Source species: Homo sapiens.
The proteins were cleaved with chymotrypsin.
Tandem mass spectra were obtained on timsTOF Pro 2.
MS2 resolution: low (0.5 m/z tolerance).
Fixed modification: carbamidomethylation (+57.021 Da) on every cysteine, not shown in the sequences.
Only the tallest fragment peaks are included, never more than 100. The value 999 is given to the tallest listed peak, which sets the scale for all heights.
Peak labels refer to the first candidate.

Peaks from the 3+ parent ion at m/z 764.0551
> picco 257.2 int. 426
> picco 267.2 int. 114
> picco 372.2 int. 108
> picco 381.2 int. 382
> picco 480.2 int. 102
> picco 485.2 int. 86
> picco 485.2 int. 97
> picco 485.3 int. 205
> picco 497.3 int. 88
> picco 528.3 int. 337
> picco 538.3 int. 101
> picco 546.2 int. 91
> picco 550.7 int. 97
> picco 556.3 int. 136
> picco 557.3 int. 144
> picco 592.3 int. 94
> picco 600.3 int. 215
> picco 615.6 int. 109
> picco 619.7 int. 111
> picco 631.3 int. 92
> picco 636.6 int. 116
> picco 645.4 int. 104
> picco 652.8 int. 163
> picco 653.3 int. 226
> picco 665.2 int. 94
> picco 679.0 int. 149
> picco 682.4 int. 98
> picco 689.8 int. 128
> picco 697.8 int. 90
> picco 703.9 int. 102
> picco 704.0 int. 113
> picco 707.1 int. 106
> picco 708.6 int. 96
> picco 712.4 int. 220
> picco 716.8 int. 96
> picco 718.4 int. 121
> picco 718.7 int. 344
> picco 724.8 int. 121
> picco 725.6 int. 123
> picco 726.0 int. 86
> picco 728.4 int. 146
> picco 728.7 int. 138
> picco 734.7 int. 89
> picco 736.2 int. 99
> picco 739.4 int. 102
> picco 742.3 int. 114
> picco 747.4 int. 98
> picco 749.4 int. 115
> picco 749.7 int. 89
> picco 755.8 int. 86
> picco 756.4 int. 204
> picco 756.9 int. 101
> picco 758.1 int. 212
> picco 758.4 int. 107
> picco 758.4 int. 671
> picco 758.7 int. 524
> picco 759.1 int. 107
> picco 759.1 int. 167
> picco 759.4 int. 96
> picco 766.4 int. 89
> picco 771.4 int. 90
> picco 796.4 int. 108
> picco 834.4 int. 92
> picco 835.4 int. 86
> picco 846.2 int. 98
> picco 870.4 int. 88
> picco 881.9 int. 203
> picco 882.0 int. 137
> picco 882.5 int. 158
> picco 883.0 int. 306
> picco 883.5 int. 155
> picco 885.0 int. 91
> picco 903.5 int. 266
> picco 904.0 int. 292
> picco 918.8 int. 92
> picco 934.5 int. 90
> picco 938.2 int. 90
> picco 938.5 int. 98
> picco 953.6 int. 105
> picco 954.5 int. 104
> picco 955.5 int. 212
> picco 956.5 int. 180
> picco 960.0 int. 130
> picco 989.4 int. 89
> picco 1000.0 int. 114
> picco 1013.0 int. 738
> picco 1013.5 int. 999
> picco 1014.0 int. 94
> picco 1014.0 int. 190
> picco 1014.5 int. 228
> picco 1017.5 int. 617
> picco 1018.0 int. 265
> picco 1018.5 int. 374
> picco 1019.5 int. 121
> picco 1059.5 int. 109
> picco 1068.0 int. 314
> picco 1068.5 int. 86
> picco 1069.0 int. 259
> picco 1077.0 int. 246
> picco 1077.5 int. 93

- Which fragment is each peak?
  y2 257.2
y3 372.2
y4 485.3
y5 600.3
y7 796.4
y8 883.5
y16 2+ 881.9
y17 2+ 955.5
y18 2+ 1013.5
y19 2+ 1077.0
y19 3+ 718.7
b3 381.2
b4 528.3
b15 2+ 846.2
b16 2+ 903.5
b17 2+ 960.0
b18 2+ 1017.5
b19 2+ 1068.0
precursor-H2O 3+ 758.4

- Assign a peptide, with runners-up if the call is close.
  HKDFPIAKGERQSPVDIDTH - 99%

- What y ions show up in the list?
  y2, y3, y4, y5, y7, y8, y16, y17, y18 and y19.

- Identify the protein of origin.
  Carbonic anhydrase 2 (CA2, P00918), residues 17 to 36.

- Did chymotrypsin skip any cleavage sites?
  None were missed.

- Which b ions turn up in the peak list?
  b3, b4, b15, b16, b17, b18 and b19.